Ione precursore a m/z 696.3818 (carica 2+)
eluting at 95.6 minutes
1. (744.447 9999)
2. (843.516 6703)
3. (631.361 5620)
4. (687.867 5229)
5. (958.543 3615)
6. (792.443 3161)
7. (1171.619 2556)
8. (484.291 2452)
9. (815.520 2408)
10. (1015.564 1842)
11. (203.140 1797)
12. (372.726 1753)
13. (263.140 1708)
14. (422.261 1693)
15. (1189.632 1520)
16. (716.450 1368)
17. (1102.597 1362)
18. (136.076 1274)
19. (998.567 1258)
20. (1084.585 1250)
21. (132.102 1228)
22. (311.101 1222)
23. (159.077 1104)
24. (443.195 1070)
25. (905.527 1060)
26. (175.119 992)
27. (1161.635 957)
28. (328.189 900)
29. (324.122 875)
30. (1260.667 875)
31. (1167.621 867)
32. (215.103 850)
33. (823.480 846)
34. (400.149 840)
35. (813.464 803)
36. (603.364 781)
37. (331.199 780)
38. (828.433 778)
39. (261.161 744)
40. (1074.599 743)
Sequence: RDIVFLVDGSSAL - 99%
Elemental formula: C62H102N16O20 | Mass error: +2.5 ppm | Explained intensity: 77% | Backbone bonds with an ion: 9 of 12 | Source protein: Collagen alpha-3(VI) chain (COL6A3, P12111) | Location: 444-456 | Neutral mass: 1390.749 Da
Annotated peaks: 744.447 b6, 843.516 b7, 631.361 b5, 687.867 precursor-NH3++, 958.543 b8, 1171.619 b11-H2O, 484.291 b4, 815.520 a7, 1015.564 b9, 203.140 y2, 372.726 b6++, 422.261 b7++, 1189.632 b11, 716.450 a6, 1102.597 b10, 1084.585 b10-H2O, 132.102 y1, 159.077 int SA, 1161.635 a11, 328.189 int DIV, 1260.667 b12, 215.103 int VD, 603.364 a5, 261.161 int FL, 1074.599 a10

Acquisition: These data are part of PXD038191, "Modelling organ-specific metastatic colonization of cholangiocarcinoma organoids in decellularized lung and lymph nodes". The sample was taken from Homo sapiens. The sample: material: decellularized lung tissue. Proteolysis: trypsin. The fragmentation method was HCD, and the measurements were made on Orbitrap Fusion Lumos.